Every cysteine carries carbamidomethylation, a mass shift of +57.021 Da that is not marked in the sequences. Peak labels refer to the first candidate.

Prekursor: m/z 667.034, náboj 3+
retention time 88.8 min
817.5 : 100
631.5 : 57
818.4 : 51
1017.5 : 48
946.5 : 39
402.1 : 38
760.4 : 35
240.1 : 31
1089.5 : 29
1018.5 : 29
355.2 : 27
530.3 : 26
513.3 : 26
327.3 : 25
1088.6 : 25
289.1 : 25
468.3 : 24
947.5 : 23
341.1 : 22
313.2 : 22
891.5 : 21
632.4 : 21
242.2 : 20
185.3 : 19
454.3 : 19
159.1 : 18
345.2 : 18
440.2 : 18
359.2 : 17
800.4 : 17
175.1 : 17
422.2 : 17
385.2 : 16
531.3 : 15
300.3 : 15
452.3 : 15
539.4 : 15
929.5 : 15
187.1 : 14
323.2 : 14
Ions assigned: y1 +R (175.1) | y2 +N (289.1) | y3 +I (402.1) | y4 +Q (530.3) | y5 +T (631.5) | y6 +E (760.4) | y7 +G (817.5) | y8 +E (946.5) | y9 +A (1017.5) | y10 +A (1088.6) | b2 +AS (159.1) | b4 +VS (345.2) | y3-NH3 (385.2) | y4-NH3 (513.3) | y7-NH3 (800.4) | y8-NH3 (929.5) | b3-H2O (240.1) | b4-H2O (327.3) | b5-H2O (440.2) | b6-H2O (539.4) | y5 isotope (632.4) | y7 isotope (818.4) | y8 isotope (947.5) | y9 isotope (1018.5)
Possible sequences:
* ASVSLVIGALAAEGETQINR | 99%
Elemental formula: C85H147N25O30; Matched intensity: 70%; Backbone bonds with an ion: 12 of 19; Protein match: UDP-N-acetylglucosamine 1-carboxyvinyltransferase (murA, A9W480); Residues: 383-402; Organism: Methylorubrum extorquens; Residues whose order the peaks leave open: A1-S2, V3-S4, L5-L10

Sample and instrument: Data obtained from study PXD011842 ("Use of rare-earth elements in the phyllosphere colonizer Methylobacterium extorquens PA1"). Organism(s): Methylorubrum extorquens PA1. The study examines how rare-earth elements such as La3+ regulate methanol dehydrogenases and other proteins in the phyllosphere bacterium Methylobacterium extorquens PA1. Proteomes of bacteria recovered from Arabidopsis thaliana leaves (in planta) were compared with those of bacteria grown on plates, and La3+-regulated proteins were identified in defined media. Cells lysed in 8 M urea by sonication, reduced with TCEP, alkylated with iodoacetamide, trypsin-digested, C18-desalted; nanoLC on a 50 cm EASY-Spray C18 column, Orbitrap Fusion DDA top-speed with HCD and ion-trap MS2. The peptides come from proteins digested with trypsin. For these measurements the instrument was Orbitrap Fusion and fragmentation was done by HCD. Fragment masses are of low resolution, good to about 0.5 m/z.